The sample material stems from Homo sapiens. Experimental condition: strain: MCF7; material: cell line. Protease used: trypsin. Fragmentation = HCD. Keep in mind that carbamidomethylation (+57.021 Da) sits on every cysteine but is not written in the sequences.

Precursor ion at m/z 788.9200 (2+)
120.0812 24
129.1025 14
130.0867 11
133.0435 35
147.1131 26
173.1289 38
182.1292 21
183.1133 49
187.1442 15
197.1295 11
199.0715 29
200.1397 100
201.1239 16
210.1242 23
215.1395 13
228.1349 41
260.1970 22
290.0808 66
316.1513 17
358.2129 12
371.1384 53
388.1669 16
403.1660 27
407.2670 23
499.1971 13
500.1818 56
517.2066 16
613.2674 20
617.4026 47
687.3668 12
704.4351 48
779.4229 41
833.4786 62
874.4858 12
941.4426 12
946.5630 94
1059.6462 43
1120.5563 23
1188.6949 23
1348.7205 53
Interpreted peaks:
ion	m/z
imm(F)	120.0812
y1-H2O	129.1025
y1-NH3	130.0867
imm(C(cam))	133.0435
y1	147.1131
a2	200.1397
b2-H2O	210.1242
b2	228.1349
y2	260.1970
internal-CE	290.0808
internal-PLF	358.2129
b3-NH3	371.1384
b3	388.1669
internal-CEI	403.1660
y3	407.2670
b4-H2O	499.1971
b4-NH3	500.1818
b4	517.2066
b5-NH3	613.2674
y5	617.4026
y6	704.4351
precursor-H2O++	779.4229
y7	833.4786
b8-H2O	941.4426
y8	946.5630
y9	1059.6462
y10	1188.6949
y11	1348.7205
Potential peptides:
* QVCEIIESPLFLK with an M+1 precursor, probability 0.90
Formula: C72H118N16O21S; Intensity explained: 80%; Bond coverage: 10 of 12; Neutral mass: 1575.825 Da (M+1 peak); Residues the ladder does not order: Q1-V2, P9-L10